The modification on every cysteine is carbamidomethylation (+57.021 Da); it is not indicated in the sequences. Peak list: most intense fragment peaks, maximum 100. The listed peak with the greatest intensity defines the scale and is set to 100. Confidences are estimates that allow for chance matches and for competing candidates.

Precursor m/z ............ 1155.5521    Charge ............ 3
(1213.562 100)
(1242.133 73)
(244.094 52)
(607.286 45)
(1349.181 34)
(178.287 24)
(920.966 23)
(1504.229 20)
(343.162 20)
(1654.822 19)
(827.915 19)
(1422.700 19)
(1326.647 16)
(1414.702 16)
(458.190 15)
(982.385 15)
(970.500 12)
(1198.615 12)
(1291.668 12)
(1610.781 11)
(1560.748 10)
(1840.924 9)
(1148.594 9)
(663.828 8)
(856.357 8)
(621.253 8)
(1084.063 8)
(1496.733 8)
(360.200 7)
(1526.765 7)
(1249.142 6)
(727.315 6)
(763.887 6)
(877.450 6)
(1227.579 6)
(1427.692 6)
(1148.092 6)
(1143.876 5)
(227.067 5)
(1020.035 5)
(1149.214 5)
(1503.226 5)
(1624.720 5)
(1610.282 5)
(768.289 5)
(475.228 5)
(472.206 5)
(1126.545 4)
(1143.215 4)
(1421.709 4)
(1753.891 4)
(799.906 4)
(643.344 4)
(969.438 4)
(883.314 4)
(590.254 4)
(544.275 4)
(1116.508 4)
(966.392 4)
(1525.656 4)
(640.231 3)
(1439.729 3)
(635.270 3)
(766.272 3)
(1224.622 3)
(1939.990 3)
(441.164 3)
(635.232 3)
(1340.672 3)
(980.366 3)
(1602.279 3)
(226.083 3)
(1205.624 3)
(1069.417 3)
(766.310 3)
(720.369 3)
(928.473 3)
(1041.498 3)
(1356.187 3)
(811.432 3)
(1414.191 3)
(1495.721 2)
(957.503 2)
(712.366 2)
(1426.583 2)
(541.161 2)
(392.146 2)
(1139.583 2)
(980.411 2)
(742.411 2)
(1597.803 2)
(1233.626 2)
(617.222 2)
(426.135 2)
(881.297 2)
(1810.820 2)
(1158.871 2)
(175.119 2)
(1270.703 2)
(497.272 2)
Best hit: DQVDYM[Oxidation]DVSTQQVVSVGASLIPFLEHDDANR (99%)
Modifications: oxidation on M6; Molecular formula: C148H230N40O54S; Calculated mass: 3463.6202 Da; Mass error: +4.1 ppm; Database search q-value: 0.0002; Protein: DNA-directed RNA polymerase subunit beta (rpoB, P0A8V4); Taxon: Escherichia coli; Order taken from the database: D1-Q2, A29-N30
Matched peaks: 175.119 [y1] | 360.200 [y3] | 475.228 [y4] | 590.254 [y5] | 727.315 [y6] | 856.357 [y7] | 969.438 [y8] | 1116.508 [y9] | 1213.562 [y10] | 607.286 [y10++] | 1326.647 [y11] | 663.828 [y11++] | 1439.729 [y12] | 720.369 [y12++] | 1526.765 [y13] | 763.887 [y13++] | 1597.803 [y14] | 1654.822 [y15] | 827.915 [y15++] | 1753.891 [y16] | 877.450 [y16++] | 1840.924 [y17] | 920.966 [y17++] | 1939.990 [y18] | 970.500 [y18++] | 1020.035 [y19++] | 1084.063 [y20++] | 1148.092 [y21++] | 1198.615 [y22++] | 1242.133 [y23++] | 1291.668 [y24++] | 1349.181 [y25++] | 1422.700 [y26++] | 1504.229 [y27++] | 1041.498 [y28+++] | 244.094 [b2] | 343.162 [b3] | 458.190 [b4] | 621.253 [b5] | 768.289 [b6] | 883.314 [b7] | 982.385 [b8] | 1069.417 [b9] | 1426.583 [b12] | 1525.656 [b13] | 1624.720 [b14] | 1810.820 [b16] | 1495.721 [b27++] | 1421.709 [y12-H2O] | 1139.583 [y21-NH3++] | 1233.626 [y23-NH3++] | 1340.672 [y25-NH3++] | 1414.191 [y26-NH3++] | 1602.279 [y29-H2O++] | 226.083 [b2-H2O] | 227.067 [b2-NH3] | 441.164 [b4-NH3] | 426.135 [internal DYM[Oxidation]] | 541.161 [internal DYM[Oxidation]D] | 1148.594 [y21++ M+1]

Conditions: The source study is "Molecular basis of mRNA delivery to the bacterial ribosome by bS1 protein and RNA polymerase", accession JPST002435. The sample under study is from Escherichia coli. Sample details: fraction: peptide SEC fraction 6. For digestion, trypsin was used. Measured on Orbitrap Fusion Lumos (HCD).